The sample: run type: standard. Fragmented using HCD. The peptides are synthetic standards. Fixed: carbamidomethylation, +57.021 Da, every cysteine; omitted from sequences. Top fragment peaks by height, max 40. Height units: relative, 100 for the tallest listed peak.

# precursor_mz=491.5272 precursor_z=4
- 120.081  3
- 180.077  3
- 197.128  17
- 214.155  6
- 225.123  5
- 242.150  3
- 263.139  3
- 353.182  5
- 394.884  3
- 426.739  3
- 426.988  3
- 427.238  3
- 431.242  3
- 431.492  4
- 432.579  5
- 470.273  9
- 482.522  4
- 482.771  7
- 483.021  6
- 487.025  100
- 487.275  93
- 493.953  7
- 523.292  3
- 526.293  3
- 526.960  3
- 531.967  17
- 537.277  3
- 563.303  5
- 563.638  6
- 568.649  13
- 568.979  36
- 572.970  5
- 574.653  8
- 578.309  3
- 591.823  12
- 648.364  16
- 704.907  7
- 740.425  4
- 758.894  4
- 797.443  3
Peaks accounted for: y9^2 (523.292) | y10^2 +H (591.823) | y10^3 (394.884) | y11^2 +L (648.364) | y11^3 (432.579) | y12^2 +I (704.907) | y12^3 (470.273) | y13^2 +A (740.425) | y13^3 (493.953) | y14^2 +N (797.443) | y14^3 (531.967) | y15^3 +Q (574.653) | y15^4 (431.242) | b2 +QI (242.150) | b2-17 (225.123) | b3-17 (353.182) | b5-18 (537.277) | a2 (214.155) | parent-18^4 (487.025) | parent-17^4 (487.275) | immonium F (120.081) | y15^4 isotope (431.492)
Top hit: QIQNAILHLFTTHRIGT
Match confidence: highly likely, 90%
PTMs: none
Elemental formula: C88H143N27O24
Monoisotopic mass: 1962.0799 Da
Explained intensity: 72%
Bond coverage: 7 of 16
Order not shown by the fragments: Q1-I2, L9-T17